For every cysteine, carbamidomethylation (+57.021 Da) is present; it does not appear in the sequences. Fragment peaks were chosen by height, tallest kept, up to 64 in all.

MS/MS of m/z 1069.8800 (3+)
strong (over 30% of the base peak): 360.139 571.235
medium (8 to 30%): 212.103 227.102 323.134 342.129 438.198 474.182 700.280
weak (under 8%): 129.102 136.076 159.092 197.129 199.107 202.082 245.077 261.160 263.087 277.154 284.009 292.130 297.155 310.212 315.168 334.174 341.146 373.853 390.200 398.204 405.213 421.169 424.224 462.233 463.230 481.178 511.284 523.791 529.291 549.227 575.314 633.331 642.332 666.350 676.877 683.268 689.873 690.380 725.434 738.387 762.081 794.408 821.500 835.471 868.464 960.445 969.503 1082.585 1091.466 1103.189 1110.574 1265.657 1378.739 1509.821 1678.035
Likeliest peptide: EDWKPVLTINSIIYGLQYLFLEPNPED isolated at M+1 [probable]
Chemical formula: C151H224N32O45 | Bonds covered: 10 of 26 | From protein: NEDD8-conjugating enzyme Ubc12 (UBE2M, P61081) | Residues: 117-143 | Species: Homo sapiens | Order not shown by the fragments: E1-D2, W3-T8, N10-S11, Y14-L21, E26-D27
Explained peaks: 136.076 (immonium Y), 159.092 (immonium W), 197.129 (internal-PV), 199.107 (internal-EP-CO), 202.082 (internal-NS), 212.103 (internal-PN), 227.102 (internal-EP), 245.077 (b2), 261.160 (internal-LF), 263.087 (y2), 277.154 (internal-IY), 292.130 (internal-QY), 297.155 (internal-INS-H2O), 310.212 (internal-PVL), 315.168 (internal-INS), 323.134 (internal-EPN-H2O), 334.174 (internal-IYG), 341.146 (internal-EPN), 342.129 (y3-H2O), 360.139 (y3), 390.200 (internal-FLE), 405.213 (internal-LQY), 424.224 (internal-YLF), 438.198 (internal-EPNP), 462.233 (internal-YGLQ), 474.182 (y4), 571.235 (y5), 633.331 (b11-H2O(2+)), 642.332 (b11(2+)), 689.873 (b12-H2O(2+)), 690.380 (b12-H2O(2+) 13C), 700.280 (y6), 969.503 (b8), 1082.585 (b9), 1265.657 (b11-H2O), 1378.739 (b12-H2O), 1509.821 (b13)

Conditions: Taxon: Homo sapiens. How were the ions fragmented? By HCD.